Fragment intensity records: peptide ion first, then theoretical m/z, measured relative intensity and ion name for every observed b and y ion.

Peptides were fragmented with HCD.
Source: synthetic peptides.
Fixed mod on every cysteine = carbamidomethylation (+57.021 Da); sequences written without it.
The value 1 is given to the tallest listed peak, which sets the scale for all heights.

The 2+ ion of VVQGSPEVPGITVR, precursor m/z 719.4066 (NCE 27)
[967.5571,1.00] [y9] [642.3933,0.55] [y6] [1111.6106,0.35] [y11] [327.2027,0.14] [b3] [471.2562,0.14] [b5] [620.3383,0.13] [y12^2+] [199.1441,0.12] [b2] [1054.5891,0.12] [y10] [484.2822,0.10] [y9^2+] [1239.6692,0.09] [y12]
[741.4617,0.08] [y7] [796.4199,0.06] [b8] [375.2350,0.06] [y3] [384.2242,0.04] [b4] [870.5043,0.03] [y8] [697.3515,0.03] [b7] [527.7982,0.02] [y10^2+] [669.8724,0.02] [y13^2+] [175.1190,0.01] [y1] [545.3406,0.01] [y5]
[568.3090,0.01] [b6] [1063.5782,0.01] [b11]

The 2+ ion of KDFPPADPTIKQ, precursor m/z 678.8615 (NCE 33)
[147.0764,1.00] [y1] [275.1714,0.71] [y2] [586.3559,0.70] [y5] [771.3672,0.60] [b7] [966.5255,0.60] [y9] [391.1976,0.54] [b3] [244.1292,0.35] [b2] [869.4727,0.31] [y8] [1082.5516,0.30] [b10] [483.7664,0.25] [y9^2+]
[969.4677,0.18] [b9] [656.3402,0.13] [b6] [488.2504,0.11] [b4] [1113.5939,0.11] [y10] [388.2554,0.09] [y3] [1210.6466,0.09] [b11] [1228.6208,0.08] [y11] [557.3006,0.05] [y10^2+] [701.3828,0.05] [y6] [485.2375,0.05] [b9^2+]
[434.7136,0.04] [b8^2+] [605.8270,0.03] [b11^2+] [435.2400,0.03] [y8^2+]

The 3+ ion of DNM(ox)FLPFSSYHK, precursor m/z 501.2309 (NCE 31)
[433.2138,1.00] [y7^2+] [621.2991,0.80] [y5] [865.4203,0.76] [y7] [377.1125,0.41] [b3] [768.3675,0.38] [y6] [534.2671,0.27] [y4] [147.1128,0.26] [y1] [524.1810,0.25] [b4] [284.1717,0.24] [y2] [230.0771,0.20] [b2]
[311.1532,0.16] [y5^2+] [489.7558,0.15] [y8^2+] [447.2350,0.09] [y3] [734.3178,0.07] [b6] [267.6372,0.04] [y4^2+]

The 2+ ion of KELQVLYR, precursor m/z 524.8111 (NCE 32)
[791.4774,1.00] [y6] [920.5200,0.92] [y7] [678.3933,0.43] [y5] [550.3348,0.30] [y4] [451.2664,0.17] [y3] [175.1190,0.16] [y1] [338.1823,0.09] [y2] [258.1448,0.08] [b2] [371.2289,0.06] [b3] [598.3559,0.03] [b5]
[711.4399,0.02] [b6] [499.2875,0.02] [b4] [874.5033,0.01] [b7]

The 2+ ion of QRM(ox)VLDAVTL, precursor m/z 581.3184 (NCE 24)
[929.4873,1.00] [b8] [233.1496,0.87] [y2] [515.7711,0.50] [b9^2+] [830.4189,0.35] [b7] [415.7131,0.31] [b7^2+] [465.2473,0.28] [b8^2+] [759.3818,0.08] [b6] [644.3549,0.07] [b5] [380.1945,0.05] [b6^2+] [132.1019,0.05] [y1]
[1030.5350,0.05] [b9] [332.2180,0.03] [y3] [531.2708,0.02] [b4] [518.2820,0.01] [y5] [631.3661,0.01] [y6] [403.2551,0.01] [y4] [285.1670,0.01] [b2]

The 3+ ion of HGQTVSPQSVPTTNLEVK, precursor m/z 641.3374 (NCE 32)
[901.4989,1.00] [y8] [610.2944,0.60] [b6] [451.2531,0.27] [y8^2+] [523.2623,0.22] [b5] [922.4377,0.11] [b9] [461.7225,0.09] [b9^2+] [804.4462,0.09] [y7] [703.3985,0.08] [y6] [835.4057,0.07] [b8] [1087.5994,0.06] [y10]
[1021.5061,0.05] [b10] [246.1812,0.04] [y2] [424.1939,0.04] [b4] [147.1128,0.03] [y1] [305.6508,0.03] [b6^2+] [418.2065,0.03] [b8^2+] [375.2238,0.03] [y3] [602.3508,0.03] [y5] [323.1462,0.03] [b3] [1000.5673,0.03] [y9]
[195.0876,0.03] [b2] [354.1772,0.02] [b7^2+] [656.8590,0.01] [y12^2+] [500.7873,0.01] [y9^2+] [707.3471,0.01] [b7] [1215.6580,0.01] [y11] [262.1348,0.01] [b5^2+]